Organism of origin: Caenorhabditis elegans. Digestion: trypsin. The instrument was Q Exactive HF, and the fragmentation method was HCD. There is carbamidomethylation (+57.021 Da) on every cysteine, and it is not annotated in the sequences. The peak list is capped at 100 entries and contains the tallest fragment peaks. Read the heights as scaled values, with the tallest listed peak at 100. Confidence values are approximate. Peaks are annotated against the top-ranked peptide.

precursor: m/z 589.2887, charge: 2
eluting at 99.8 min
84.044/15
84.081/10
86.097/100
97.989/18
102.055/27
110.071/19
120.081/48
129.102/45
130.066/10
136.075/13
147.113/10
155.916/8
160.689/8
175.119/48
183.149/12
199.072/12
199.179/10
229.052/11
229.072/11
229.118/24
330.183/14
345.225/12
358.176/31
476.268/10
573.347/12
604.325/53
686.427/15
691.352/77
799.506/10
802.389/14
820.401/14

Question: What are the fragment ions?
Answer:
| m/z | ion |
|---|---|
| 84.044 | a1 |
| 102.055 | E immonium |
| 120.081 | F immonium |
| 175.119 | y1 |
| 229.118 | internal VE |
| 330.183 | a3 |
| 345.225 | y3 |
| 358.176 | b3 |
| 476.268 | y4 |
| 604.325 | y6 |
| 691.352 | y7 |
| 802.389 | y8-H2O |
| 820.401 | y8 |

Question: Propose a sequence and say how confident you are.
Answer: (pyro)-QFVESGAMAVR (99%)

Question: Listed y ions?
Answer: y1, y3, y4, y6, y7 and y8.